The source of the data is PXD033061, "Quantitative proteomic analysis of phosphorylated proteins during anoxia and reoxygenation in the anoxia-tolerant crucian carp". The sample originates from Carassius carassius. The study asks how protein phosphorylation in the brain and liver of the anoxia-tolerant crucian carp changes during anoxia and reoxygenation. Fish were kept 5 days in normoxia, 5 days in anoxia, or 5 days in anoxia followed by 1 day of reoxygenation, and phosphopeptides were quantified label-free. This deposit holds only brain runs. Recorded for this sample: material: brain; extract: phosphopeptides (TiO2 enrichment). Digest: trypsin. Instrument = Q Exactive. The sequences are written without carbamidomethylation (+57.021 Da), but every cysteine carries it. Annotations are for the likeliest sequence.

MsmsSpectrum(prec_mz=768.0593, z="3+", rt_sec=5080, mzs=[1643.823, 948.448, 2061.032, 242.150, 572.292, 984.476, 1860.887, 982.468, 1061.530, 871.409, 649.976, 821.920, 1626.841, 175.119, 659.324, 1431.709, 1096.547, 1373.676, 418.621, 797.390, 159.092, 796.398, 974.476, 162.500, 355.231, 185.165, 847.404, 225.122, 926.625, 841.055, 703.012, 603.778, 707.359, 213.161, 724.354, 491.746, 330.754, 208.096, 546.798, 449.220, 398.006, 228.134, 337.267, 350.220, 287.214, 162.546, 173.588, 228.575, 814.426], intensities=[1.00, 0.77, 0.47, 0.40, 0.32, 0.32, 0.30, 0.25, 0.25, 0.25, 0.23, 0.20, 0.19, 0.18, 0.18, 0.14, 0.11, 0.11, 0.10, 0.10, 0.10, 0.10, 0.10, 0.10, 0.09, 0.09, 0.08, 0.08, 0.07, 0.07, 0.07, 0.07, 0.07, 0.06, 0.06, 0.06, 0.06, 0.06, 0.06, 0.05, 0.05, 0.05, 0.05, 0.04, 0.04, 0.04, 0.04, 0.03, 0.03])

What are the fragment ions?
- 175.119: y1
- 572.292: y4
- 659.324: y5
- 847.404: y7
- 948.448: y8
- 1061.530: y9
- 1373.676: y12
- 1860.887: y17
- 974.476: y18++
- 2061.032: y19
- 242.150: b2
- 355.231: b3
- 1643.823: b16
- 225.122: b2-NH3
- 1096.547: b11-NH3
- 1626.841: b16-NH3

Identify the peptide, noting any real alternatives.
LQLSTSLEGPSQITSTSPYHR
Assignment confidence: 99%
Could also be: n/a